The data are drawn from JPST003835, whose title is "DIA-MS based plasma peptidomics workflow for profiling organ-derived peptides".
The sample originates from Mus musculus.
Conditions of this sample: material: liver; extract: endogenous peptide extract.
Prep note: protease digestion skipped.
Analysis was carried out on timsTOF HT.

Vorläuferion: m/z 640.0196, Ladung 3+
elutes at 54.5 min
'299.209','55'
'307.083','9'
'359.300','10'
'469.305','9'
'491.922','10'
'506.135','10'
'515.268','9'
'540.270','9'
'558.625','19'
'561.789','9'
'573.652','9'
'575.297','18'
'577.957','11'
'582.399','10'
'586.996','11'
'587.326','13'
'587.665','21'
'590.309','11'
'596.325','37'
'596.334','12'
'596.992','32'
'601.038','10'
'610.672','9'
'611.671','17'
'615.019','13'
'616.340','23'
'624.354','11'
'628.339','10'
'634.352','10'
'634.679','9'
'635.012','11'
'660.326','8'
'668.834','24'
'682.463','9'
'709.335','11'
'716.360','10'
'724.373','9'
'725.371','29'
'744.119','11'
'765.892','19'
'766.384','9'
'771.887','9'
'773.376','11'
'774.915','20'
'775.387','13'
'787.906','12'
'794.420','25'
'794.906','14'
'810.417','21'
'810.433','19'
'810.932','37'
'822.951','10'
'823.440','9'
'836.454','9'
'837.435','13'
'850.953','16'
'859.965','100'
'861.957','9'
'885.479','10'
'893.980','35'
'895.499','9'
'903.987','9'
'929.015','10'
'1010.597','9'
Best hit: KAVGLLDVDVYGPSIPKM[+15.9949]
P(correct): 0.35
Alternative assignments: LLLEIGESVNLGVVQTAY (0.10); something else (0.55)
Peak identities for the leading candidate: 299.209 (b3); 469.305 (b5); 561.789 (y10++); 582.399 (b6); 587.326 (b11++); 634.352 (parent-NH3+++); 660.326 (y12-NH3++); 668.834 (y12++); 716.360 (y13-H2O++); 725.371 (y13++); 810.417 (y15++); 850.953 (y16-H2O++); 859.965 (y16++); 1010.597 (b10)